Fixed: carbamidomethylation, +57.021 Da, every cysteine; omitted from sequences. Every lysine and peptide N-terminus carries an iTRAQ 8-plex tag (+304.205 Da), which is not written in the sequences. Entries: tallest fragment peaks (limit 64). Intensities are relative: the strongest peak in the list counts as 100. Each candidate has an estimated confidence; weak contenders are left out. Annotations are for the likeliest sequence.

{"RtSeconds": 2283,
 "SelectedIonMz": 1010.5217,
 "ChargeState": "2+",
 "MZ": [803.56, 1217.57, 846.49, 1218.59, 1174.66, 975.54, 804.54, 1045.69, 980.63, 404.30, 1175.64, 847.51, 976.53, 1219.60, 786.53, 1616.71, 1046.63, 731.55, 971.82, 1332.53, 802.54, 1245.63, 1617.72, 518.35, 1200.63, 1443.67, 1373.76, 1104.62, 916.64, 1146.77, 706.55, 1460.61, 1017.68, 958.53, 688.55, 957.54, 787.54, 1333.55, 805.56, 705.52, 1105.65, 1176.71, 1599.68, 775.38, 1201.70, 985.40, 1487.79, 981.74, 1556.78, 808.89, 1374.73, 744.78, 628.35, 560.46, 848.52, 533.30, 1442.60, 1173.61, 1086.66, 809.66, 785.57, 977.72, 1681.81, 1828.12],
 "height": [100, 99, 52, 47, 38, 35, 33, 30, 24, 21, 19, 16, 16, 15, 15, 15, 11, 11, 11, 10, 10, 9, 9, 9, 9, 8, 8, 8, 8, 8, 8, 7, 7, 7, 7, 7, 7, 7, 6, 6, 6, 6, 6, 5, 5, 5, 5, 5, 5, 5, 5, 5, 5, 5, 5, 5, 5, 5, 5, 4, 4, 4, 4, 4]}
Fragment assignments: 533.30: y4+, 775.38: y6+ +QN, 846.49: y7+ +A, 975.54: y8+ +E, 1104.62: y9+ +E, 1217.57: y10+ +L, 1332.53: y11+ +D, 1460.61: y12+ +Q, 560.46: b2+ +VR, 688.55: b3+ +Q, 803.56: b4+ +D, 916.64: b5+ +L, 1045.69: b6+ +E, 1174.66: b7+ +E, 1245.63: b8+ +A, 1373.76: b9+ +Q, 1487.79: b10+ +N, 957.54: y8-H2O+, 958.53: y8-NH3+, 1086.66: y9-H2O+, 1200.63: y10-NH3+, 1442.60: y12-H2O+, 1443.67: y12-NH3+, 785.57: b4-H2O+, 786.53: b4-NH3+, 1828.12: b13-H2O+, 1017.68: a6+, 1146.77: a7+, 404.30: b1+ or y3+, 1616.71: y13+ or b11+, 787.54: b4-NH3+ 13C, 804.54: b4+ 13C, 847.51: y7+ 13C, 976.53: y8+ 13C, 1046.63: b6+ 13C, 1105.65: y9+ 13C, 1175.64: b7+ 13C, 1201.70: y10-NH3+ 13C, 1218.59: y10+ 13C, 1333.55: y11+ 13C, 1374.73: b9+ 13C
First choice: VRQDLEEAQNEQTR, 99%
Modifications: only the fixed ones
Calculated monoisotopic mass: 2019.0288 Da
Error: +0.0 ppm
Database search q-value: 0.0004
Protein: Kinesin-like protein KIF3C (Kif3c, O55165)
Residues: 614-627
Precursor neutral mass: 2019.029 Da
Residues whose order the peaks leave open: V1-R2, E11-R14

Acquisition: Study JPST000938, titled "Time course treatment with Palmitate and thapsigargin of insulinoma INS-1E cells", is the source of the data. Source species: Rattus rattus. Conditions of this sample: material: INS-1E insulinoma cells; strain: INS-1E. The protease used was trypsin. Measured on LTQ Orbitrap Velos (CID). Fragment m/z values are accurate only to about 0.5.